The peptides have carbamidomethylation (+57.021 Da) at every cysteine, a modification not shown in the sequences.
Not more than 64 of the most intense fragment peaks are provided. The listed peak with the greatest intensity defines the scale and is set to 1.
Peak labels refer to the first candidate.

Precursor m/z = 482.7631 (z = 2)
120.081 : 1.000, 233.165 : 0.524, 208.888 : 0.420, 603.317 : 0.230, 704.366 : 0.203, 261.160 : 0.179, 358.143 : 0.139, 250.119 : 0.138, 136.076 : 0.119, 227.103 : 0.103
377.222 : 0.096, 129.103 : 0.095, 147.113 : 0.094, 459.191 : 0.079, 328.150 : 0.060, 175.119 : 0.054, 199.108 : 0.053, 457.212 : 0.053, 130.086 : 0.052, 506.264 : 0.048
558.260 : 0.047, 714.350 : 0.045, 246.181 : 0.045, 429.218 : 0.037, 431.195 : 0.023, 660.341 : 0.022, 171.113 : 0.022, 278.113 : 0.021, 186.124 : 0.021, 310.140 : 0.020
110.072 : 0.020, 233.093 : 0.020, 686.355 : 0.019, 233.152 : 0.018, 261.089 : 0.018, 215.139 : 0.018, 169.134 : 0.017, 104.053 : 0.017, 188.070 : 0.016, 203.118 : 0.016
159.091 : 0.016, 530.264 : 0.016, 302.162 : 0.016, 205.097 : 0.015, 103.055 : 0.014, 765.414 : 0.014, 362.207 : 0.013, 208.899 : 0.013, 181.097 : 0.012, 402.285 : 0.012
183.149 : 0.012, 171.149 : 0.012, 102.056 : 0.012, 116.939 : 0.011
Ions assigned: 147.113 y1, 246.181 y2, 377.222 y3, 506.264 y4, 603.317 y5, 302.162 y5++, 704.366 y6, 261.160 b2, 362.207 b3, 129.103 y1-H2O, 130.086 y1-NH3, 686.355 y6-H2O, 233.165 a2, 171.113 int TP-CO, 181.097 int TP-H2O, 199.108 int TP, 215.139 int LT, 227.103 int PE, 261.089 int EM, 310.140 int TPE-H2O, 328.150 int TPE, 358.143 int PEM, 457.212 int PEMV, 459.191 int TPEM, 102.056 immonium E, 104.053 immonium M, 120.081 immonium F
Putative IDs: {"FLTPEMVK": "99%"}
Calculated mass: 963.5099 Da | Precursor error: +1.8 ppm | Share of listed intensity explained: 73% | Backbone bonds with an ion: 6 of 7 | Residues whose order the peaks leave open: F1-L2

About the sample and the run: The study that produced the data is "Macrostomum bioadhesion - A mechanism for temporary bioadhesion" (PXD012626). In terms of species, the sample is from Macrostomum lignano. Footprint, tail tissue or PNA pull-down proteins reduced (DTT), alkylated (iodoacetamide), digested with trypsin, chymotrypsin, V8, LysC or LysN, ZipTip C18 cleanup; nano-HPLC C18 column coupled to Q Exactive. Conditions of this sample: strain: DV1; material: tail tissue; extract: deglycosylated. The enzyme used for digestion was trypsin. The instrument in this experiment was Q Exactive; ions were fragmented by HCD.